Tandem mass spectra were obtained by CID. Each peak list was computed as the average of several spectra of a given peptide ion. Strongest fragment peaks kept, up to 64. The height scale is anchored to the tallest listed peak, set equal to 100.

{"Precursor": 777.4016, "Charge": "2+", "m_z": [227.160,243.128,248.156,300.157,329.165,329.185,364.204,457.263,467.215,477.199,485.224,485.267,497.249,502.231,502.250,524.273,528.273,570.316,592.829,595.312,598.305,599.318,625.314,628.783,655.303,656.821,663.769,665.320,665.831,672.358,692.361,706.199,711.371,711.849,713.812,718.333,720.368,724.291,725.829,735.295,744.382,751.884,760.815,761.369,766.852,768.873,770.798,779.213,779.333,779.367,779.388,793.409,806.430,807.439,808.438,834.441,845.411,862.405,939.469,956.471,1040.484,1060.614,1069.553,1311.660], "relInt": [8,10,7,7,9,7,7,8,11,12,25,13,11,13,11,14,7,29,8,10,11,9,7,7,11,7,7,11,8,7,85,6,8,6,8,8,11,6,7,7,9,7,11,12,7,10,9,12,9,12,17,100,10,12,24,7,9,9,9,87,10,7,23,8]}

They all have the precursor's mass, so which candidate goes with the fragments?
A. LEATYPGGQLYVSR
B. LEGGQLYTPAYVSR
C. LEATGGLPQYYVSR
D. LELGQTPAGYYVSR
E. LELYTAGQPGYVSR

B, sequence LEGGQLYTPAYVSR. A count of matched b and y ions gives 4 for A, 14 for B, 4 for C, 4 for D and 4 for E.

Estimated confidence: confident, 99%
Fragment annotation:
b2	243.128
b3	300.157
b5-H2O	467.215
b5	485.224
y4	524.273
a6	570.316
y5	595.312
b6	598.305
y10^2	599.318
y6	692.361
y13-H2O^2	711.849
b7	761.369
parent-NH3^2	768.873
y7	793.409
b8-NH3	845.411
b8	862.405
y8-NH3	939.469
y8	956.471
y9	1069.553
y12	1311.660